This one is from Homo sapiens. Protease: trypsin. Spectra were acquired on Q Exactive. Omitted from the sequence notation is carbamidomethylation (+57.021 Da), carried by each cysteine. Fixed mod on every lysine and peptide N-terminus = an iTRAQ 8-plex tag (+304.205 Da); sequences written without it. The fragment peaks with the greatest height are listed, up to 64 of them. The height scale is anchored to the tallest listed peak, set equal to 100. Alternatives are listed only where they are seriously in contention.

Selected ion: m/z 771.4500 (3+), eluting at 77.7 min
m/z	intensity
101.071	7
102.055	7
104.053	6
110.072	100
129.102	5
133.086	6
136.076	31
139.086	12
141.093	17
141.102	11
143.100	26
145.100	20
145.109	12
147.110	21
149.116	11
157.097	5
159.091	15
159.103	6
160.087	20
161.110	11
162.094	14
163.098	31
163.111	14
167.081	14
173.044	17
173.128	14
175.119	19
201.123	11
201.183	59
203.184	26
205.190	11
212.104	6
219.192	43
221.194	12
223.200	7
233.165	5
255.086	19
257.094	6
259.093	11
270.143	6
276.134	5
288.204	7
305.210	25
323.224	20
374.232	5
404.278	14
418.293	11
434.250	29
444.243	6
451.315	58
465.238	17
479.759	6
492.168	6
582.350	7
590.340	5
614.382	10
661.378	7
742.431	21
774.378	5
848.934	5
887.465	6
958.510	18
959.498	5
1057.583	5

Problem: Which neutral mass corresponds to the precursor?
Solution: First m/z − 1.00728, then × 3: 2311.328 Da.

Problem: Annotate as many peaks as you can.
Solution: y1 (451.315), y2 (614.382), y4 (742.431), b1 (434.250), b5 (774.378), b6 (887.465), b7 (958.510), b8 (1057.583), imm E (102.055), imm Y (136.076), cleaved tag (305.210)

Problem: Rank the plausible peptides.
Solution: EPGEGLAVTVSLIGAYK, 99%

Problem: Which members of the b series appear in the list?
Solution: b1, b5, b6, b7 and b8.

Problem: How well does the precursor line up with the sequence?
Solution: That is an error of +1.4 ppm, since the calculated m/z is 771.4489.

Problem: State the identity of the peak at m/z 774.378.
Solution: It is b5 at m/z 774.378: the first 5 residues (EPGEG), charge 1+.